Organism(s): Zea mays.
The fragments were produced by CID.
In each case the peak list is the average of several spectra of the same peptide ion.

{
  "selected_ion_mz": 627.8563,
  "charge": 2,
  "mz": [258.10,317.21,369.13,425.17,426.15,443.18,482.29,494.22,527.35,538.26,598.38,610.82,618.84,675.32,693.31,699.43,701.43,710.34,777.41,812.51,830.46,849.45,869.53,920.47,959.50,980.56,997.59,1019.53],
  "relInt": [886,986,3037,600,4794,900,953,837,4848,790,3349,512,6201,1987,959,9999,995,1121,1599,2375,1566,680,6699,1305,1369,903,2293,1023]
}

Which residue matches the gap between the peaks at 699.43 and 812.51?
Peak-to-peak difference 113.08; matches leucine or isoleucine (L/I), residue mass 113.08.

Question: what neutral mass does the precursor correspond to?
The calculation (m/z − 1.00728) × 2 returns 1253.698 Da.

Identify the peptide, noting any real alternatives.
QEQGITAPLVAK
Posterior probability: 0.99
Other contenders: none

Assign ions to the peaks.
699.43	y7
869.53	y9
618.84	prec-18^2+
527.35	y5
426.15	b4-17
598.38	y6
369.13	b3-17
812.51	y8
997.59	y10
920.47	b9-18
710.34	b7-18
1019.53	b10-18
317.21	y3
980.56	y10-17
443.18	b4
258.10	b2
538.26	b5-18
425.17	b4-18

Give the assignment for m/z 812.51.
m/z 812.51 = y8; the last 8 residues (ITAPLVAK), charge 1+.